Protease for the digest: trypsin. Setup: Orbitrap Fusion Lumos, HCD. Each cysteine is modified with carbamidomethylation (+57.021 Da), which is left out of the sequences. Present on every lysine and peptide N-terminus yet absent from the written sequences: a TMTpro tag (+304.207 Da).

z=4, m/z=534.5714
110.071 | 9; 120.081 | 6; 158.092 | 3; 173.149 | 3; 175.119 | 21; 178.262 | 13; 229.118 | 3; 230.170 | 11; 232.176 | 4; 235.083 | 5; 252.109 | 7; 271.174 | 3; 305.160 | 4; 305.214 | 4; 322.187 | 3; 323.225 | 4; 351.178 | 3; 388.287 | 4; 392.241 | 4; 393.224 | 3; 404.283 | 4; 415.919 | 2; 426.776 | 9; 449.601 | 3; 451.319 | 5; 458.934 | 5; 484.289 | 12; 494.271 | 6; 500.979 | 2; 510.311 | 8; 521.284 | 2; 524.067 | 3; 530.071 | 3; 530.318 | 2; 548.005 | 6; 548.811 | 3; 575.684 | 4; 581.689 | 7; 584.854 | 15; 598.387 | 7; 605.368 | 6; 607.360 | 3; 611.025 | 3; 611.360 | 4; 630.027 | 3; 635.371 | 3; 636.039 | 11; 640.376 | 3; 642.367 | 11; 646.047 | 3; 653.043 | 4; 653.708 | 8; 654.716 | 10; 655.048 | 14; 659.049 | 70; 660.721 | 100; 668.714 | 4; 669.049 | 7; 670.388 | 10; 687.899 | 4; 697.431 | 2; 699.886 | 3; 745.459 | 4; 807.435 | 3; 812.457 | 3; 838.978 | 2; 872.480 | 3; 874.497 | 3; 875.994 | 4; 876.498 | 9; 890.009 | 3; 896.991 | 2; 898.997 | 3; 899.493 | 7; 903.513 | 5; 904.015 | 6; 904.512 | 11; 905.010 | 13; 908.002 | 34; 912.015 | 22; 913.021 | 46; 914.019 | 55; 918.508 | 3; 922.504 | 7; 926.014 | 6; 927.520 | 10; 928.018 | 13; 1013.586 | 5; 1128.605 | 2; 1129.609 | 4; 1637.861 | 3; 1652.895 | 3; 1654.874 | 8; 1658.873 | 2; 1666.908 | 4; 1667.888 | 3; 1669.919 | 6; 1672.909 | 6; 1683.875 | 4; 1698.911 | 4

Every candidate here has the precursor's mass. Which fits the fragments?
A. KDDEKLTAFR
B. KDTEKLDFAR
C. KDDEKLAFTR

A. Counting the matched b and y ions gives 15 for A, 6 for B and 11 for C.

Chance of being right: 99%
Peak labels: y1 at 175.119, y7 2+ at 584.854, b3 2+ at 484.289, y8 2+ at 642.367, b2 2+ at 426.776, b5 3+ at 510.311, b7 3+ at 581.689, immonium F at 120.081, b8 3+ at 605.368, y4 at 494.271, b6 3+ at 548.005, tag ion at 305.214, y2-NH3 at 305.160, precursor-H2O 4+ at 530.071, y3 at 393.224, b4 2+ at 548.811, y9 2+ at 699.886, y2 at 322.187, y5 at 607.360, y1-NH3 at 158.092, precursor-NH3 4+ at 530.318